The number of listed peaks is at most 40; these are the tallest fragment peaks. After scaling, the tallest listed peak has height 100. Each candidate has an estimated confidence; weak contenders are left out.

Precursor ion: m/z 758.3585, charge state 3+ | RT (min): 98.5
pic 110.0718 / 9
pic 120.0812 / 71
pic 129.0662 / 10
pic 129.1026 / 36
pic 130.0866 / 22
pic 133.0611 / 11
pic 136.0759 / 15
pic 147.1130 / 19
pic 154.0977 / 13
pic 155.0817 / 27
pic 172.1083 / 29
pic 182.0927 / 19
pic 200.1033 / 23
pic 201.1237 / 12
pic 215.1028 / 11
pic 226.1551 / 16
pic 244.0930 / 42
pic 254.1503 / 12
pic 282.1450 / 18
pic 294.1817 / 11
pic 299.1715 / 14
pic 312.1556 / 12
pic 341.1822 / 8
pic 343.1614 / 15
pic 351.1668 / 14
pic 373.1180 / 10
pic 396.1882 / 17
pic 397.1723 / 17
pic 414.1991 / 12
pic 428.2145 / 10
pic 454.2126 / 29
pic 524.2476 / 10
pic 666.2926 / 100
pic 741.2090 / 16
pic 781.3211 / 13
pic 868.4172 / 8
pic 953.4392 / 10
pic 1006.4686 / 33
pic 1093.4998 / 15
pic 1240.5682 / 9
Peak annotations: y1 (147.1130); y2 (294.1817); y3 (454.2126); y5 (666.2926); y6 (781.3211); y8 (1006.4686); y9 (1093.4998); y10 (1240.5682); b2 (200.1033); b3 (299.1715); b4 (414.1991); y1-H2O (129.1026); y1-NH3 (130.0866); b2-H2O (182.0927); b3-NH3 (282.1450); b4-H2O (396.1882); b4-NH3 (397.1723); b5-H2O (524.2476); b9-H2O (868.4172); a2 (172.1083); internal-IS (201.1237); internal-VD (215.1028); internal-PK (226.1551); internal-DQ (244.0930); internal-PKD (341.1822); internal-VDQ (343.1614); internal-PDC(cam) (373.1180); internal-SPKD (428.2145); Imm-F (120.0812)
Sequence: QAVDQISSGFFSPKDPDC(cam)FK (very high, 99%)
Monoisotopic mass: 2272.0470 Da | Cleavages seen: 11 of 19 | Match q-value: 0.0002 | Organism: Mus musculus | Observed mass: 2272.054 Da

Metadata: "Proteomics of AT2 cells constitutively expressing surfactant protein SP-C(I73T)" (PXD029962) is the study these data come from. Derived from Mus musculus. Proteomic comparison of isolated lung alveolar type 2 cells from postnatal day 21 mice. Mice carry the surfactant protein C I73T knock-in mutation, with or without AT2-specific Emc3 deletion, and are compared with controls. The aim is to see how Emc3 loss changes the proteome altered by the mutation. Sample details: strain: C57BL/6J; material: isolated lung alveolar type 2 cells; genotype: Sftpc I73T knock-in with Emc3 deletion in AT2 cells (I73T/CreERT;Emc3 flox/flox). Proteins were subjected to digestion with trypsin. The fragmentation method was HCD, and the measurements were made on Q Exactive HF.